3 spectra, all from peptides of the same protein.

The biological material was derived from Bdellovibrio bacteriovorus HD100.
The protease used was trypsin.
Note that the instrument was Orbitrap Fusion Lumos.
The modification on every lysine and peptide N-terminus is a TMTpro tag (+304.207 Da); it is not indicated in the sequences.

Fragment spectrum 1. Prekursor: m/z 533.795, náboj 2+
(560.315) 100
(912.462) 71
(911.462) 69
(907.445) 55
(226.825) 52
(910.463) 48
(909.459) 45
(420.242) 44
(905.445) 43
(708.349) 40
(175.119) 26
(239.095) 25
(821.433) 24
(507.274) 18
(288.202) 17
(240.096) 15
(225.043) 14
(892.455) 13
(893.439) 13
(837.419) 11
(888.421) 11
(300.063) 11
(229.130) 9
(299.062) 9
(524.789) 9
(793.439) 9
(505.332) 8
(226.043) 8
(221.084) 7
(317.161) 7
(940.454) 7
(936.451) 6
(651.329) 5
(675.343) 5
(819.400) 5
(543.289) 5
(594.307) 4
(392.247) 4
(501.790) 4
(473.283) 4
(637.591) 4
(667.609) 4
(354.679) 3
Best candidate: SDSGGLAR 99%
Annotated peaks:
175.119 → y1
473.283 → y5
560.315 → y6
675.343 → y7
392.247 → b1
507.274 → b2
594.307 → b3
651.329 → b4
708.349 → b5
821.433 → b6
229.130 → y2-NH3
543.289 → y6-NH3
793.439 → a6
524.789 → prec-H2O++

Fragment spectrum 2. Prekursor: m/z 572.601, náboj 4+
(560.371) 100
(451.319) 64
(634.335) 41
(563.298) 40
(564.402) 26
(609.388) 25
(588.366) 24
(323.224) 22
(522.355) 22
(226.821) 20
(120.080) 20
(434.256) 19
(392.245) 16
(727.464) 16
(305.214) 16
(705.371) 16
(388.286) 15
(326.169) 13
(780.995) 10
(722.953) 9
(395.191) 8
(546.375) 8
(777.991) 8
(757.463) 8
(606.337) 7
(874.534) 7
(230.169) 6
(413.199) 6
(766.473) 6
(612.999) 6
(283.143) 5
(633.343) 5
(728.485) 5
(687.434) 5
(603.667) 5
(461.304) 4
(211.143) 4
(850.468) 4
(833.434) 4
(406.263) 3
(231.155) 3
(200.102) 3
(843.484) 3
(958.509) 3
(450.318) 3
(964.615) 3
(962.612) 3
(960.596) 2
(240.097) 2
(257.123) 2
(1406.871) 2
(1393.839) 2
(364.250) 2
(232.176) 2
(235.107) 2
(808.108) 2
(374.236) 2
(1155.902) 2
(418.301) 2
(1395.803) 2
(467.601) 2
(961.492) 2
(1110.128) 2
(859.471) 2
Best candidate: SPVVKPLDSFSAK 99%
Annotated peaks:
451.319 → y1
522.355 → y2
609.388 → y3
843.484 → y5
958.509 → y6
392.245 → b1
588.366 → b3
687.434 → b4
560.371 → b5++
722.953 → b8++
766.473 → b9++
757.463 → b9-H2O++
364.250 → a1
461.304 → a2
211.143 → internal PL
235.107 → internal SF
326.169 → internal PLD
413.199 → internal PLDS
120.080 → immonium F
305.214 → tag ion

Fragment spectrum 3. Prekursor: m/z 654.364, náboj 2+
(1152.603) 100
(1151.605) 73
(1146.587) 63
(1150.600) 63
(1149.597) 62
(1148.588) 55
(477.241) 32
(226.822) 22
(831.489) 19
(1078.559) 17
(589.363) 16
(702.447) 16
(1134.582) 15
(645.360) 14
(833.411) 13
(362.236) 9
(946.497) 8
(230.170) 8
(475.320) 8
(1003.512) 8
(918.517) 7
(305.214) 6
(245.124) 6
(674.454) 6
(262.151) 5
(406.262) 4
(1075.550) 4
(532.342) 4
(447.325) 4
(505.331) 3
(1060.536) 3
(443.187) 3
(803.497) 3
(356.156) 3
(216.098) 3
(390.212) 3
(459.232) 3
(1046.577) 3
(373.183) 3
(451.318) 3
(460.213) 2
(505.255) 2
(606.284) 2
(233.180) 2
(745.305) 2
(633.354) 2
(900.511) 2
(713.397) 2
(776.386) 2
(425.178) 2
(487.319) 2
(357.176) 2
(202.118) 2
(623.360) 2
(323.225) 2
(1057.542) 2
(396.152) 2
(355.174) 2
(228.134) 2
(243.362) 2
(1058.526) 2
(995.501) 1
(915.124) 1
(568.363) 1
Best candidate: GLGGLESQSR 99%
Annotated peaks:
262.151 → y2
390.212 → y3
477.241 → y4
606.284 → y5
776.386 → y7
833.411 → y8
946.497 → y9
362.236 → b1
475.320 → b2
532.342 → b3
589.363 → b4
702.447 → b5
831.489 → b6
918.517 → b7
1046.577 → b8
245.124 → y2-NH3
373.183 → y3-NH3
459.232 → y4-H2O
460.213 → y4-NH3
900.511 → b7-H2O
447.325 → a2
674.454 → a5
803.497 → a6
645.360 → prec-H2O++
228.134 → internal LGG
357.176 → internal GGLE
305.214 → tag ion

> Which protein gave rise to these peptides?
Predicted Zn-dependent protease (Bd0700, Q6MPY8).

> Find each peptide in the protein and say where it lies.
SPVVKPLDSFSAK (106-118), SDSGGLAR (186-193), GLGGLESQSR (324-333).

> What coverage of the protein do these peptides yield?
In residues: 31 of 473, or 7%.